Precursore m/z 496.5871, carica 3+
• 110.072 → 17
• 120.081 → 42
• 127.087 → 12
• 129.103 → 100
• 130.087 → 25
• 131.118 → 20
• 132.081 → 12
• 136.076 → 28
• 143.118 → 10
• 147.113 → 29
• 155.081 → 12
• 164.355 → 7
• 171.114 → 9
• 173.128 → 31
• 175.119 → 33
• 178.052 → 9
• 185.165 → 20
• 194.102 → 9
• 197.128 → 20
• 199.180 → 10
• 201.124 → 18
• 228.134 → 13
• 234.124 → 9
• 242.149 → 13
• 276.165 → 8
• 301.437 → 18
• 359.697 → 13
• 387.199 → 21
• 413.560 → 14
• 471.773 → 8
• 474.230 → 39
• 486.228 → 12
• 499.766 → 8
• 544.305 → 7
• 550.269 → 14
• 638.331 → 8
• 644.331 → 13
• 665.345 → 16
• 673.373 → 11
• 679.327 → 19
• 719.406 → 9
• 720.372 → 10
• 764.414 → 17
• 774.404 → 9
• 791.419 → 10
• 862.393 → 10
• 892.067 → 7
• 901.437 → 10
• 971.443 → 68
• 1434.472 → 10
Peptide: IQFKPDDGISPDR 99%
Calculated mass: 1486.7416 Da
Precursor error: -1.4 ppm
Bonds covered: 8 of 12
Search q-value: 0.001
Protein: Far upstream element-binding protein 3 isoform X1 (fubp3, A0AC58JIU8)
Measured neutral mass: 1486.739 Da
Annotated peaks: 120.08 (immonium F) | 175.12 (y1) | 194.10 (y3++) | 242.15 (b2) | 387.20 (y3) | 474.23 (y4) | 486.23 (y9++) | 550.27 (y10++) | 644.33 (y6) | 679.33 (y12-NH3++) | 901.44 (b8) | 971.44 (y9)

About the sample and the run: Sample from Danio rerio. Experimental condition: material: gastrointestinal tract. Proteins were proteolysed with trypsin. The peptide ions were fragmented by HCD; the mass spectrometer was Q Exactive HF.